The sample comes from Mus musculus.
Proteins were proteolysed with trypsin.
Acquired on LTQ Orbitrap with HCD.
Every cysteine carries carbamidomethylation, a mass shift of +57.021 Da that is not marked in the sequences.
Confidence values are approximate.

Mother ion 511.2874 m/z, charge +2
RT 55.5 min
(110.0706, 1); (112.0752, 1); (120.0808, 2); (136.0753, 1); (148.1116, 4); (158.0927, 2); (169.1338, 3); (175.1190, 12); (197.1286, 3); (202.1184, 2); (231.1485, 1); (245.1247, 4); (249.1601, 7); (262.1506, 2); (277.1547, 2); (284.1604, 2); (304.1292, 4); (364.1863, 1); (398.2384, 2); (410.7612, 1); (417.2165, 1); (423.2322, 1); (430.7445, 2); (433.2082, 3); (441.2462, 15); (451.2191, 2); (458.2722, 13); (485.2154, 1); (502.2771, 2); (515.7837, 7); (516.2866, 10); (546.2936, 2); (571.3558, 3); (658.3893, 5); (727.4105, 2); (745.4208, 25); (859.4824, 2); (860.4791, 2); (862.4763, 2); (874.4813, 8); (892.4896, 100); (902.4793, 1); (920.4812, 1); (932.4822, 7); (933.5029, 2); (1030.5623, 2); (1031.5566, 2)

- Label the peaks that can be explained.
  [(175.1190, "y1 +R"), (262.1506, "y2 +S"), (458.2722, "y4 +PV"), (571.3558, "y5 +I"), (658.3893, "y6 +S"), (745.4208, "y7 +S"), (892.4896, "y8 +F"), (277.1547, "b2 +(me2)-TF"), (364.1863, "b3 +S"), (451.2191, "b4 +S"), (158.0927, "y1-NH3"), (245.1247, "y2-NH3"), (441.2462, "y4-NH3"), (727.4105, "y7-H2O"), (874.4813, "y8-H2O"), (433.2082, "b4-H2O"), (546.2936, "b5-H2O"), (249.1601, "a2"), (502.2771, "p-H2O²⁺"), (169.1338, "internal-PV-CO"), (197.1286, "internal-PV"), (284.1604, "internal-PVS"), (120.0808, "imm(F)")]

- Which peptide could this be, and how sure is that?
  (me2)-TFSSIPVSR
ID confidence: 90%
Close rivals: none

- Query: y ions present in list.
  y1, y2, y4, y5, y6, y7 and y8.